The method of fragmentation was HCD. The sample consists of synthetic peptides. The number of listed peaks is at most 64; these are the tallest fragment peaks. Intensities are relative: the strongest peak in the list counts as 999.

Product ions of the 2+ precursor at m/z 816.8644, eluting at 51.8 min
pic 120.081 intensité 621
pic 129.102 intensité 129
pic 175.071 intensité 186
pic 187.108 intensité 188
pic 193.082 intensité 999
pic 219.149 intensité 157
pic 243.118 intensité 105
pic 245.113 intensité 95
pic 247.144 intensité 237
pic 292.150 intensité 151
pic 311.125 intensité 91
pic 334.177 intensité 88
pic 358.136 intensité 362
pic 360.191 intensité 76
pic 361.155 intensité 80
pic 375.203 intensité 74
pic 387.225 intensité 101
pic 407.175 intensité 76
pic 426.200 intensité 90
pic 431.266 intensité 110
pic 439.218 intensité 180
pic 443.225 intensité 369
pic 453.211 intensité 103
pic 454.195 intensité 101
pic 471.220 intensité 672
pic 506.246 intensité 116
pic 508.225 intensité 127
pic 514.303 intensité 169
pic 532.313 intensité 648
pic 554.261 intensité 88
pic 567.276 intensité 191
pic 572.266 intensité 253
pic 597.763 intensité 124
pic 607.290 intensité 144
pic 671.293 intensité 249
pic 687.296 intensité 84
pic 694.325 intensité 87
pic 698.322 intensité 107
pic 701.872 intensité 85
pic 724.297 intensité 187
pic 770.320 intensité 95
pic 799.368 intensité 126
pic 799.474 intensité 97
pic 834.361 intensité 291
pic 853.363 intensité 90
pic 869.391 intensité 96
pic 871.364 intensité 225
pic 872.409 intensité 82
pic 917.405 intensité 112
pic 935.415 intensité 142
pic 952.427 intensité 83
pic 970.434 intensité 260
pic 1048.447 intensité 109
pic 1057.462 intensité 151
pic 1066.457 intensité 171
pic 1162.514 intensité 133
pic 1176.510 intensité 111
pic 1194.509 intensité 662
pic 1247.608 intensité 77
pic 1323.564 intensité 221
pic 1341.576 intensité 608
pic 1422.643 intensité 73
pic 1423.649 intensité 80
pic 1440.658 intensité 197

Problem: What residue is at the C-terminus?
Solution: Serine, symbol S.

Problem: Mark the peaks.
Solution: y2+ +SS at 193.082, y3+ +V at 292.150, y4+ +F at 439.218, y5+ +Q at 567.276, y6+ +M at 698.322, y7+ +T at 799.368, y10+ +TDF at 1162.514, b4+ at 358.136, b5+ +I at 471.220, b6+ +T at 572.266, b7+ +D at 687.296, b8+ +F at 834.361, b9+ +T at 935.415, b10+ +M at 1066.457, b11+ +Q at 1194.509, b12+ +F at 1341.576, b13+ +V at 1440.658, y2-H2O+ at 175.071, b5-H2O+ at 453.211, b5-NH3+ at 454.195, b6-H2O+ at 554.261, b9-H2O+ at 917.405, b10-H2O+ at 1048.447, b11-H2O+ at 1176.510, b12-H2O+ at 1323.564, b13-H2O+ at 1422.643, a5+ at 443.225, internal-VS at 187.108, internal-FV-CO at 219.149, internal-FV at 247.144, internal-FVS at 334.177, internal-TMQ at 361.155, internal-QFV at 375.203, internal-MQF at 407.175, internal-MQFV at 506.246, internal-FTMQ at 508.225, immonium F at 120.081, b13-H2O+ isotope at 1423.649

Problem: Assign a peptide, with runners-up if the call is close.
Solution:
  GGQDITDFTMQFVSS (99%)

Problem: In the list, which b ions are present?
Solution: b4, b5, b6, b7, b8, b9, b10, b11, b12 and b13.

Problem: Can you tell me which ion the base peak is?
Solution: m/z 193.082 is due to y2+, that is, the last 2 residues (SS), charge 1+.